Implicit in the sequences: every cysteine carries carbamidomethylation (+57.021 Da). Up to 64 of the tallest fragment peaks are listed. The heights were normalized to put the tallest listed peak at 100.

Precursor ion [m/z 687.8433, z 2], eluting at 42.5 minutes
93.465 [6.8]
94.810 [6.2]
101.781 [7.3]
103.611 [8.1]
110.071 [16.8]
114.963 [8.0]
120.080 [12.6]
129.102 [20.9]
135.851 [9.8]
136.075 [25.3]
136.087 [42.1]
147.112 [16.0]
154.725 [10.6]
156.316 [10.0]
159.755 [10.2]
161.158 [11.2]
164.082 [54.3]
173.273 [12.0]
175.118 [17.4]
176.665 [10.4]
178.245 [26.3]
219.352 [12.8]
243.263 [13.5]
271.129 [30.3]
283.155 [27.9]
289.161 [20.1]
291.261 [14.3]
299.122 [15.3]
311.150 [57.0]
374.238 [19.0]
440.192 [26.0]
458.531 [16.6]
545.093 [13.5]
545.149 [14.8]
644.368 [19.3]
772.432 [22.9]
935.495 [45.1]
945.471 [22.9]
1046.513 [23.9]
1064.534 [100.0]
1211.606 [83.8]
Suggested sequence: [Delta:H(2)C(2)]-HFEYQLLEGGR (85%)
Cleavages seen: 7 of 10
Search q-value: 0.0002
Neutral mass: 1373.672 Da
Fragment matches:
  110.071 imm(H)
  120.080 imm(F)
  136.075 imm(Y)
  136.087 a1
  164.082 b1
  175.118 y1
  283.155 a2
  289.161 y3
  311.150 b2
  440.192 b3
  644.368 y6
  772.432 y7
  935.495 y8
  1064.534 y9
  1211.606 y10

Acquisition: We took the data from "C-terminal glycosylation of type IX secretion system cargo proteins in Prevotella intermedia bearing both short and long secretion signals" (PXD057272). Sample source (organism): Prevotella intermedia ATCC 25611 = DSM 20706. Experimental condition: strain: ATCC 25611; medium: brain-heart infusion and tryptic soy broth with hemin, vitamin K and cysteine; time: 24 h growth. The protease used was trypsin. The instrument in this experiment was Orbitrap Fusion Lumos.